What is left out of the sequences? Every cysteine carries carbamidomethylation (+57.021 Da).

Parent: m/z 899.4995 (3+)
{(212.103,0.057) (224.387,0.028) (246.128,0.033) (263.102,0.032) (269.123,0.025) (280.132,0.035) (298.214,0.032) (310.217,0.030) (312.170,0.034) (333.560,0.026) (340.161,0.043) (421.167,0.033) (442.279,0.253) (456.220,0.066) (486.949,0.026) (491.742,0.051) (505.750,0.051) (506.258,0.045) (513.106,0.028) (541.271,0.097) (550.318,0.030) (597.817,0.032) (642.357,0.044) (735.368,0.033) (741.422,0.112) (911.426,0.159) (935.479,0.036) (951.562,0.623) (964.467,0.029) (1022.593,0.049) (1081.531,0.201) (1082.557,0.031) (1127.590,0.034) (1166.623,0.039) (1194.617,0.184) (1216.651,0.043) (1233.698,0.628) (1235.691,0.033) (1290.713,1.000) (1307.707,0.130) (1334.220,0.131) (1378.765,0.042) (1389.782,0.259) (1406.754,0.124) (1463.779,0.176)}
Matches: {"GN[Deamidated]ARPTGGAGAVALLVGPNAPIVAEPGLR": "75%", "something else": "25%"}
Precursor neutral mass: 2695.477 Da
Fragment ions:
{(212.103,0.057)[internal PN] (224.387,0.028)[none] (246.128,0.033)[none] (263.102,0.032)[none] (269.123,0.025)[internal GPN] (280.132,0.035)[none] (298.214,0.032)[none] (310.217,0.030)[none] (312.170,0.034)[none] (333.560,0.026)[none] (340.161,0.043)[internal GPNA] (421.167,0.033)[none] (442.279,0.253)[y(4)] (456.220,0.066)[b(11)++] (486.949,0.026)[none] (491.742,0.051)[none] (505.750,0.051)[b(12)++] (506.258,0.045)[none] (513.106,0.028)[none] (541.271,0.097)[b(13)++] (550.318,0.030)[none] (597.817,0.032)[b(14)++] (642.357,0.044)[y(6)] (735.368,0.033)[none] (741.422,0.112)[y(7)] (911.426,0.159)[b(11)] (935.479,0.036)[none] (951.562,0.623)[y(9)] (964.467,0.029)[none] (1022.593,0.049)[y(10)] (1081.531,0.201)[b(13)] (1082.557,0.031)[none] (1127.590,0.034)[none] (1166.623,0.039)[a(14)] (1194.617,0.184)[b(14)] (1216.651,0.043)[y(12)-NH3] (1233.698,0.628)[y(12)] (1235.691,0.033)[none] (1290.713,1.000)[y(13)] (1307.707,0.130)[b(15)] (1334.220,0.131)[none] (1378.765,0.042)[none] (1389.782,0.259)[y(14)] (1406.754,0.124)[b(16)] (1463.779,0.176)[b(17)]}

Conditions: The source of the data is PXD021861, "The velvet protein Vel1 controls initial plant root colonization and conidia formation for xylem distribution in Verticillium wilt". Organism of origin: Verticillium dahliae JR2. The proteins were cleaved with trypsin. Mass spectrometer used: Q Exactive HF. Note that fragments of known charge are reported as if singly charged.